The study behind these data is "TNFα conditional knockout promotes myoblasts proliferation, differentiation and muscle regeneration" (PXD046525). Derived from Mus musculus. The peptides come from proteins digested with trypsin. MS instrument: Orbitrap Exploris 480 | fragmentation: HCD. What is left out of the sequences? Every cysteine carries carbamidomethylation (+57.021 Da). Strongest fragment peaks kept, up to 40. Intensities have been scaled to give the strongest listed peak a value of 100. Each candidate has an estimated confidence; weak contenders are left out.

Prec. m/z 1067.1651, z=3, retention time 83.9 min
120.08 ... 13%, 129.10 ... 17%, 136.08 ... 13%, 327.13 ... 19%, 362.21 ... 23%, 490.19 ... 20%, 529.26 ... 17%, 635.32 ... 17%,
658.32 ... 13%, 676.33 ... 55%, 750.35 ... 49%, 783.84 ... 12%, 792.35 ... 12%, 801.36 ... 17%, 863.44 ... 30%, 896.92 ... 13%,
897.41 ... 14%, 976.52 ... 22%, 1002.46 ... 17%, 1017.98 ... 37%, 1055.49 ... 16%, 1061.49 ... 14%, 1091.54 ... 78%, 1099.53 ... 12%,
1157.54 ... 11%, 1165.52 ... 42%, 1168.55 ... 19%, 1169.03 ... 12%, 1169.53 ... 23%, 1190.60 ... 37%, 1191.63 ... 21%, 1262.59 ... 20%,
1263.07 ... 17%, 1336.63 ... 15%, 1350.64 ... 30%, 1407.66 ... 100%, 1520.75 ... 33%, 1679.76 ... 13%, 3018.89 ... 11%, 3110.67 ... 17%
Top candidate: GKDVEFPNDYPSGCLLGCVDLIDCLSQK (confidence 99%)
Chemical formula: C137H215N35O47S3
Precursor error: +2.0 ppm
Bonds covered: 16 of 27
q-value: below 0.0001
From protein: Activating signal cointegrator 1 (Trip4, Q9QXN3)
Protein positions: 493-520
Organism: Mus musculus
Order taken from the database: G1-E5, P7-D9, S12-C14, C24-L25, S26-K28
Ion assignments:
120.08 ... 13% [Imm-F], 129.10 ... 17% [y1-18], 136.08 ... 13% [Imm-Y], 327.13 ... 19% [internal PND], 362.21 ... 23% [y3], 490.19 ... 20% [internal PNDY], 529.26 ... 17% [b5], 635.32 ... 17% [y5],
658.32 ... 13% [b6-18], 676.33 ... 55% [b6], 750.35 ... 49% [y6], 783.84 ... 12% [b14^2+], 792.35 ... 12% [unknown], 801.36 ... 17% [unknown], 863.44 ... 30% [y7], 896.92 ... 13% [b16^2+],
897.41 ... 14% [unknown], 976.52 ... 22% [y8], 1002.46 ... 17% [b9], 1017.98 ... 37% [y18^2+], 1055.49 ... 16% [unknown], 1061.49 ... 14% [prec-17^3+], 1091.54 ... 78% [y9], 1099.53 ... 12% [y19^2+],
1157.54 ... 11% [unknown], 1165.52 ... 42% [b10], 1168.55 ... 19% [unknown], 1169.03 ... 12% [b21^2+], 1169.53 ... 23% [b21^2+ iso1], 1190.60 ... 37% [y10], 1191.63 ... 21% [unknown], 1262.59 ... 20% [b11],
1263.07 ... 17% [unknown], 1336.63 ... 15% [unknown], 1350.64 ... 30% [y11], 1407.66 ... 100% [y12], 1520.75 ... 33% [y13], 1679.76 ... 13% [b15], 3018.89 ... 11% [unknown], 3110.67 ... 17% [unknown]